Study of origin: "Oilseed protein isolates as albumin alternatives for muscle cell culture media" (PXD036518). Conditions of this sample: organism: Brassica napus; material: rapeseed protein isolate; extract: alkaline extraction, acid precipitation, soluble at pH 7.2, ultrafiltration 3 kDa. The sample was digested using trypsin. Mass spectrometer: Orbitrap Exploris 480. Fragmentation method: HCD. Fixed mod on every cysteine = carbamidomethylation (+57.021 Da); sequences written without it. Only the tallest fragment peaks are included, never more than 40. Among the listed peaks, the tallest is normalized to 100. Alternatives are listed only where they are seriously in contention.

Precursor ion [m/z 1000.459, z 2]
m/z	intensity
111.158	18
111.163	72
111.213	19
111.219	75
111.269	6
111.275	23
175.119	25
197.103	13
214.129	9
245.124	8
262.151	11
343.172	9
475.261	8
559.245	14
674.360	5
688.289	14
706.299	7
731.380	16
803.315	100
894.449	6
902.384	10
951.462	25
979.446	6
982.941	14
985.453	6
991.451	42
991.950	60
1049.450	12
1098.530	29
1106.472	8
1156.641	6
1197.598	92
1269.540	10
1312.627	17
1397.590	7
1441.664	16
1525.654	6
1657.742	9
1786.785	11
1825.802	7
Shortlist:
#1 GRESEEDVFGYGAQGGVSR (prob. 0.99)
Elemental formula: C83H126N26O32; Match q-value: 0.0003; Neutral mass: 1998.903 Da
Fragment ions:
mz,ion
175.12,y1
197.10,b2-NH3
214.13,b2
245.12,y2-NH3
262.15,y2
343.17,b3
475.26,y5
559.25,b5
674.36,y7
688.29,b6
731.38,y8
803.32,b7
894.45,y9
902.38,b8
951.46,y10
991.45,parent-H2O 2+
991.95,parent-NH3 2+
1049.45,b9
1098.53,y11
1106.47,b10
1197.60,y12
1269.54,b11
1312.63,y13
1397.59,b13
1441.66,y14
1525.65,b14
1657.74,y16
1786.79,y17
1825.80,b18